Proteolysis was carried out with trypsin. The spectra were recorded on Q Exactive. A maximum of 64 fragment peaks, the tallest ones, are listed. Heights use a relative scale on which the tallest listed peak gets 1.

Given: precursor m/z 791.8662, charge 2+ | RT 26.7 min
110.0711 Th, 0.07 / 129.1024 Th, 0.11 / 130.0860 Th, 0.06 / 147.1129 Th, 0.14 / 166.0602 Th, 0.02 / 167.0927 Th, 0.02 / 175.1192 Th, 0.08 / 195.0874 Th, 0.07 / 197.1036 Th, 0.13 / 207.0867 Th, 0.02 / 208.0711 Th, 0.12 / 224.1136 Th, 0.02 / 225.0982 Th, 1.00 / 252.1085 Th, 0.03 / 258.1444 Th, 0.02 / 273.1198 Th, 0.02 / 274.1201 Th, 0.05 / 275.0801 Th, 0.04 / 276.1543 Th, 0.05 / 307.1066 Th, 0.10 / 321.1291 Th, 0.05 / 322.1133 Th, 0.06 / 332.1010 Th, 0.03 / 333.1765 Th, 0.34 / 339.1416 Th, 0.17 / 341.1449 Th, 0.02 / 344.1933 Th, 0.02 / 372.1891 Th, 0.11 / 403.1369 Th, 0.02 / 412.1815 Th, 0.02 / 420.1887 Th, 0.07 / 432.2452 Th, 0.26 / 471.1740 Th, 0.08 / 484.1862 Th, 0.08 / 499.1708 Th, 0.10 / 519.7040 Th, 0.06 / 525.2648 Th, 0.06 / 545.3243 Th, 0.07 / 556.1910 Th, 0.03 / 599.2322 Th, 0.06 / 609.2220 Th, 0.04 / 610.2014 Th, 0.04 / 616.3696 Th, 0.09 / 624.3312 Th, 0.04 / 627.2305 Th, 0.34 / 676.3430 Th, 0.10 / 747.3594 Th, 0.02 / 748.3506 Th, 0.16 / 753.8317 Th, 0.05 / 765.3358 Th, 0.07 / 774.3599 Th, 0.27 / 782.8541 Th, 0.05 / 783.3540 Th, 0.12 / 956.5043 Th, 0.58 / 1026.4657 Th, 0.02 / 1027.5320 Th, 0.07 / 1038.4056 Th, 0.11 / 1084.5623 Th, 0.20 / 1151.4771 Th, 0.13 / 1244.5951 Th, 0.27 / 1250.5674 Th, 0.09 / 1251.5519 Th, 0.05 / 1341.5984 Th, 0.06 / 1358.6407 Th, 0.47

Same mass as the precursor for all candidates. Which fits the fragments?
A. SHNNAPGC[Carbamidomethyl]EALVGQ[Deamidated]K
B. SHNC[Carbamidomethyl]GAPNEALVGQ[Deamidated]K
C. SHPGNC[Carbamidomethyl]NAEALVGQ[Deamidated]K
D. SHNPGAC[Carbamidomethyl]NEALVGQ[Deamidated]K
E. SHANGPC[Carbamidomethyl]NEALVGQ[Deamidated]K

Option B. Series b and y, matched ions: 16 for A, 22 for B, 14 for C, 16 for D and 14 for E.

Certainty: 0.99
Explained peaks:
ion	m/z
y1	147.1129
y2	276.1543
y3	333.1765
y4	432.2452
y5	545.3243
y6	616.3696
y9	956.5043
y10	1027.5320
y11	1084.5623
y12	1244.5951
y13	1358.6407
y14^2	748.3506
b2	225.0982
b3	339.1416
b4	499.1708
b5	556.1910
b6	627.2305
b9^2	484.1862
b10	1038.4056
b10^2	519.7040
b11	1151.4771
b12	1250.5674
y1-H2O	129.1024
y1-NH3	130.0860
y2-H2O	258.1444
y13-NH3	1341.5984
b2-H2O	207.0867
b3-H2O	321.1291
b3-NH3	322.1133
b6-H2O	609.2220
b6-NH3	610.2014
a2	197.1036
a4	471.1740
a6	599.2322
parent-H2O^2	782.8541
parent-NH3^2	783.3540
int(HN-CO)	224.1136
int(HN)	252.1085
int(NC[Carbamidomethyl])	275.0801
int(NC[Carbamidomethyl]G)	332.1010
int(PNE)	341.1449
int(NC[Carbamidomethyl]GA)	403.1369
int(APNE)	412.1815
int(PNEAL)	525.2648
int(PNEALV)	624.3312
Imm-H	110.0711